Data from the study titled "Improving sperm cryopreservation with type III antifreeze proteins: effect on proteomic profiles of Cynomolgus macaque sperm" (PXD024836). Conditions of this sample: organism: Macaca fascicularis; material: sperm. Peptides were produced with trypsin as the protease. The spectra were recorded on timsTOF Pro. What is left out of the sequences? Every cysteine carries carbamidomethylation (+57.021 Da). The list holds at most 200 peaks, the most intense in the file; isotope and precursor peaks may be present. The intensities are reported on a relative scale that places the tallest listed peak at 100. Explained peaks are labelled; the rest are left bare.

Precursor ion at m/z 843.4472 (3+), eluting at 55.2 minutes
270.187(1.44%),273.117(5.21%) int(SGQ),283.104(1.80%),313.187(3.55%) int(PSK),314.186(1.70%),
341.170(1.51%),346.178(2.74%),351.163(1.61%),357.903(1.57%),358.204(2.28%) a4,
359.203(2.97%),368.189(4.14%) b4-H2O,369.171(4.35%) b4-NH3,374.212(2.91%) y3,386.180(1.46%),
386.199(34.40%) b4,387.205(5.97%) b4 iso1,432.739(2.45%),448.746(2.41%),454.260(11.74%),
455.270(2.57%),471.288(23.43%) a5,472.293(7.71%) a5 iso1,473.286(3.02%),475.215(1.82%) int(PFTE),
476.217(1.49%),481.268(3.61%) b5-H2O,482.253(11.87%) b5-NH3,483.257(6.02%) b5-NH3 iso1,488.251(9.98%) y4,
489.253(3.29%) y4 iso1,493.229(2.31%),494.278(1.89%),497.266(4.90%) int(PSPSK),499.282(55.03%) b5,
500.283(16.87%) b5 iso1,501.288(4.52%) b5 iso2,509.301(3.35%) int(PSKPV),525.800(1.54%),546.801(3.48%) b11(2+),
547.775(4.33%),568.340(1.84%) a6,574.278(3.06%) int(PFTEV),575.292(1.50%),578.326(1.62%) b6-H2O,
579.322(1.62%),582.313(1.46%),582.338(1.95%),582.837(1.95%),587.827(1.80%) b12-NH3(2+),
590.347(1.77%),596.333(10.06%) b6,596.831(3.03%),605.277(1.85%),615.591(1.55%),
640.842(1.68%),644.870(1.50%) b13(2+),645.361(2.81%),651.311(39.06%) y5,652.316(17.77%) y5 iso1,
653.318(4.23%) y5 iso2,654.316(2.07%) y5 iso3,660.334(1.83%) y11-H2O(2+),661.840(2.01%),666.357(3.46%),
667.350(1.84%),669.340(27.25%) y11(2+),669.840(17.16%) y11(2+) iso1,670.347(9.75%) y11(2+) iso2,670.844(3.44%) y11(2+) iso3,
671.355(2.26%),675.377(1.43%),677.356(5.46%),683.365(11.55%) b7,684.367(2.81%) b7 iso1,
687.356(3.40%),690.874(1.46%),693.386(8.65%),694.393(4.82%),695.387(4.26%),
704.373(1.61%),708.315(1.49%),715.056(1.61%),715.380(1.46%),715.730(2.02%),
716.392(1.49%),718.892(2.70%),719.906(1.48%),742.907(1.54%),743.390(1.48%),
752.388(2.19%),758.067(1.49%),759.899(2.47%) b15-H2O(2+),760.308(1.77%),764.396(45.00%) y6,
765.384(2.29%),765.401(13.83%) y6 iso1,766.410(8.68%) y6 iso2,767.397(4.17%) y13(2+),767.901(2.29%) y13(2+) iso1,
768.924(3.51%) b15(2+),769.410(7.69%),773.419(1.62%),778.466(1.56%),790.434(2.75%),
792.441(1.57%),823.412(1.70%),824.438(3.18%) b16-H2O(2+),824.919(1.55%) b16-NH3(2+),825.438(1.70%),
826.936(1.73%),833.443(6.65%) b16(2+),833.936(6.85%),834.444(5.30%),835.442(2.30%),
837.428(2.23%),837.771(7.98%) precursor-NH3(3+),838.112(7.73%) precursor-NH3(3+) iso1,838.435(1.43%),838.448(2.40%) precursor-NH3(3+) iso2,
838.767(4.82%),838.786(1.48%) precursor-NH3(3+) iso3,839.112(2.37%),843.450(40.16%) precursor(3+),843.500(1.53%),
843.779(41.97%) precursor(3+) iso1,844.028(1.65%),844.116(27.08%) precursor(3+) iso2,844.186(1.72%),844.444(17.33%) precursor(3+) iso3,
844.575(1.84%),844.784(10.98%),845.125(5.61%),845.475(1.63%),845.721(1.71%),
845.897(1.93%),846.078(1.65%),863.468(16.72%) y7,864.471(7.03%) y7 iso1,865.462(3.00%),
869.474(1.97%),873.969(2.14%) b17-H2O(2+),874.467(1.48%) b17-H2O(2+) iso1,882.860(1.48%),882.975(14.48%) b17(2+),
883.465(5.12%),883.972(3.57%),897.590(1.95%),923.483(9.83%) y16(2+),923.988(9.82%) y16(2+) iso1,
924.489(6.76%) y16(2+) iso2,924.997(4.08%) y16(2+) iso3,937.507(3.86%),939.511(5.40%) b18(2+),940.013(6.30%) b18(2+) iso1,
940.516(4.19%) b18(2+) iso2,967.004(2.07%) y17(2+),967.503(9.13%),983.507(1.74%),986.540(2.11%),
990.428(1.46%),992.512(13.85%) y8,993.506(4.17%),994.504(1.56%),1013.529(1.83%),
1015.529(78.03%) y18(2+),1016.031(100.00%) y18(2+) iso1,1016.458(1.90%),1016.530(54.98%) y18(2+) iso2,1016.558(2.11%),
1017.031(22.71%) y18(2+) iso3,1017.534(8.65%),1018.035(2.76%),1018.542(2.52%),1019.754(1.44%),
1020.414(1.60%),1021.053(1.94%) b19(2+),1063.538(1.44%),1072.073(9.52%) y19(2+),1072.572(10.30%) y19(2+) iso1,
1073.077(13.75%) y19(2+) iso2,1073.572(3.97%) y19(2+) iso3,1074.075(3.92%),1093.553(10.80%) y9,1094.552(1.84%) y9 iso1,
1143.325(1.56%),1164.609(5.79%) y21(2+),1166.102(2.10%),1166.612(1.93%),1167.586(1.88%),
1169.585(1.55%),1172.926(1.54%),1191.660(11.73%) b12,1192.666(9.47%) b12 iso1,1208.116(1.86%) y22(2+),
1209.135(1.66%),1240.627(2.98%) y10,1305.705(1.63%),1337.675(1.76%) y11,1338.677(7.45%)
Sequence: LSGQLPSPSKPVPFTEVLYNAQR [secure]
Modified residues: none | Elemental formula: C115H182N30O34 | Monoisotopic mass: 2527.3435 Da | Mass error: -9.4 ppm | Cleavages seen: 17 of 22 | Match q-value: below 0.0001 | Observed mass: 2527.320 Da | Residues the ladder does not order: G3-Q4, P8-K10, A21-R23